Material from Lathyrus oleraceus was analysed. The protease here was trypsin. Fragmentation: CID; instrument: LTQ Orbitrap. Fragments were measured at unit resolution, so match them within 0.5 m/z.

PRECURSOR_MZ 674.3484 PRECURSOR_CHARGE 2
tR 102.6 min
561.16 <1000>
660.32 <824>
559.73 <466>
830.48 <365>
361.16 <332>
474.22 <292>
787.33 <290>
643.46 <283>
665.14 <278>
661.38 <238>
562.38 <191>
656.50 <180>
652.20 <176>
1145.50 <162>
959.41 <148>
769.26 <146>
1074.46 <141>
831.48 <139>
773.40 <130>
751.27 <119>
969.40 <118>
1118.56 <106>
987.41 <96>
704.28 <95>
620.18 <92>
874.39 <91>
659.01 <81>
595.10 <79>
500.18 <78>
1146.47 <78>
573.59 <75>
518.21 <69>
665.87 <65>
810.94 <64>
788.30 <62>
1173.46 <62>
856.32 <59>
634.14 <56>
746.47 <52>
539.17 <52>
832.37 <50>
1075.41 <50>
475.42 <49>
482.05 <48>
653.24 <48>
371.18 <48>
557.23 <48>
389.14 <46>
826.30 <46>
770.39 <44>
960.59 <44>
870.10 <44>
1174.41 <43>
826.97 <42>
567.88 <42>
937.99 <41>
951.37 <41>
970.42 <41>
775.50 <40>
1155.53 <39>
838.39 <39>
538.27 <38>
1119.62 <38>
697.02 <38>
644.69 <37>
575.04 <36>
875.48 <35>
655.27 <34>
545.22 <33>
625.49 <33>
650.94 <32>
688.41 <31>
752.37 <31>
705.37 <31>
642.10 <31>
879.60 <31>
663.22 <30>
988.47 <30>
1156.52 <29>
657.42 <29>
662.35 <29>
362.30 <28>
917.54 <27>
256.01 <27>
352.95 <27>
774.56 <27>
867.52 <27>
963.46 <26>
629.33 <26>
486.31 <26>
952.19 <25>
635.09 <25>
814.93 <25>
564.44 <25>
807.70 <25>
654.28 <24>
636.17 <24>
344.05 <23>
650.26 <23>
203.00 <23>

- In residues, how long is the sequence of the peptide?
  The peptide has 12 residues.

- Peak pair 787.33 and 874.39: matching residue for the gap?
  Observed 87.06, residue mass 87.03, matched to serine (S).

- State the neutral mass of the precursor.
  In daltons, 1346.682, from (m/z − 1.00728) × 2.

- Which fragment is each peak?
  361.16,y2 +WR
474.22,y3 +L
561.16,y4 +S
660.32,y5 +V
773.40,y6 +I
830.48,y7 +G
959.41,y8 +E
1074.46,y9 +D
1145.50,y10 +A
203.00,b2 +TT
389.14,b4 +AD
518.21,b5 +E
787.33,b8 +GIV
874.39,b9 +S
987.41,b10 +L
1173.46,b11 +W
256.01,b3-H2O
371.18,b4-H2O
500.18,b5-H2O
557.23,b6-H2O
769.26,b8-H2O
856.32,b9-H2O
969.40,b10-H2O
1155.53,b11-H2O
665.14,parent-H2O(2+)
362.30,y2 iso1
475.42,y3 iso1
661.38,y5 iso1
770.39,b8-H2O iso1
774.56,y6 iso1
788.30,b8 iso1
831.48,y7 iso1
875.48,b9 iso1
960.59,y8 iso1
970.42,b10-H2O iso1
988.47,b10 iso1
1075.41,y9 iso1
1146.47,y10 iso1
1156.52,b11-H2O iso1
1174.41,b11 iso1

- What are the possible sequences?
  TTADEGIVSLWR
Match probability: 99%
Alternatives: nothing close

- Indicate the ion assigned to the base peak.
  The peak at m/z 561.16 is y4: the last 4 residues (SLWR), charge 1+.

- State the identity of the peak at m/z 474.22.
  That's y3 at m/z 474.22, in other words the last 3 residues (LWR), charge 1+.

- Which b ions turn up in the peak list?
  b2, b4, b5, b8, b9, b10 and b11.